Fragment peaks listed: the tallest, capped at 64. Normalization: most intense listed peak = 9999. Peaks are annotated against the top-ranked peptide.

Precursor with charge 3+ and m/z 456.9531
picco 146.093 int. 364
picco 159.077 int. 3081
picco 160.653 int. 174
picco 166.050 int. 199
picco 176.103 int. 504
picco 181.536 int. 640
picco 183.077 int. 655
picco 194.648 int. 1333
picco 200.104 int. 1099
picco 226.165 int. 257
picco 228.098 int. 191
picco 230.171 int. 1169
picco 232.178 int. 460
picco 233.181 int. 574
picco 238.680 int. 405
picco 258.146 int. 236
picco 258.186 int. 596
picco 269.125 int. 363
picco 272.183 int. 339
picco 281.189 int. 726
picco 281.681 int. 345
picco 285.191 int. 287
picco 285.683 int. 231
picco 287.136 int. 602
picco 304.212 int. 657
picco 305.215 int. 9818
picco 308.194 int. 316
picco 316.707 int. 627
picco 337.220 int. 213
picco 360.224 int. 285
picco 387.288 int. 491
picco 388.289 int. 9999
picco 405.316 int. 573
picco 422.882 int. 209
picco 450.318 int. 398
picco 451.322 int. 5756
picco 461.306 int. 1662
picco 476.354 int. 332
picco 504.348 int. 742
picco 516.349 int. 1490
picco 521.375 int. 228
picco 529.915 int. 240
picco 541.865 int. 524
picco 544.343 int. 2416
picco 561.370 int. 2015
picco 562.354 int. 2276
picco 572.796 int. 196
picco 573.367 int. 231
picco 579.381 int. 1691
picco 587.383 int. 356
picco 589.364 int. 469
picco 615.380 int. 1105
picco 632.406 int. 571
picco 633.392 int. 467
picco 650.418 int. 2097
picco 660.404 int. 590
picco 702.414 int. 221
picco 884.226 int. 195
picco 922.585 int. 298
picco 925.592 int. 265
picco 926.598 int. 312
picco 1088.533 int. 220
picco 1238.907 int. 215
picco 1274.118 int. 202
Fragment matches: 451.322: y1, 226.165: y1^2+, 579.381: y2, 650.418: y3, 541.865: y4^2+, 159.077: b2, 287.136: b3, 360.224: b4^2+, 561.370: y2-H2O, 562.354: y2-NH3, 281.681: y2-NH3^2+, 632.406: y3-H2O, 633.392: y3-NH3, 269.125: b3-H2O, 702.414: b4-NH3, 305.215: whole tag
ID: SAQK(+304.21)AQK(+304.21)
Assignment confidence: 99%
Modified residues: a TMTpro tag on K4 and a TMTpro tag on K7
Molecular formula: C47[13C]14H107N13[15N]4O17
Theoretical neutral mass: 1367.8382 Da
Share of listed intensity explained: 46%
Observed mass: 1367.837 Da

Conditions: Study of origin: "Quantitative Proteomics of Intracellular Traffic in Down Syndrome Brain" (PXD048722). Taxon: Mus musculus. Conditions of this sample: strain: Ts65Dn x B6C3F1 offspring; material: cerebral cortex synaptic fraction; extract: Triton-insoluble synaptic fraction. The peptides come from proteins digested with trypsin. Source instrument: Orbitrap Fusion.